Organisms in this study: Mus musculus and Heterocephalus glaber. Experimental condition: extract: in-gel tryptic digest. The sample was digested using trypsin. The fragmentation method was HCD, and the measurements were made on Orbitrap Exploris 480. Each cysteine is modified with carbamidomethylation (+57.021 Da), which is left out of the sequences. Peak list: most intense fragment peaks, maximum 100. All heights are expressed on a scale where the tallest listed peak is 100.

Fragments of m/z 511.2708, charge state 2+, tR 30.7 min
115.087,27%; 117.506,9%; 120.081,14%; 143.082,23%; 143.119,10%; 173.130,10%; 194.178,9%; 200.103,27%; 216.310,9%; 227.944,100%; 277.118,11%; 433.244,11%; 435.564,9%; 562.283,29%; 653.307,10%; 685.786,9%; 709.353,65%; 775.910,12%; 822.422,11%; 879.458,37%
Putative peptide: AAGLFESAGAK [confident, 99%]
Modifications: none | Chemical formula: C45H72N12O15 | Precursor mass error: +3.0 ppm | Intensity explained: 55% | Bond coverage: 5 of 10 | Source protein: Glutamyl-tRNA(Gln) amidotransferase subunit A, mitochondrial (QRSL1, A0A0P6J4G1) | Protein's organism: Heterocephalus glaber
Assigned peaks: 433.244 = y5; 562.283 = y6 +E; 709.353 = y7 +F; 879.458 = y9 +GL; 143.082 = b2 +AA; 200.103 = b3 +G; 115.087 = a2; 277.118 = int. FE; 120.081 = Imm-F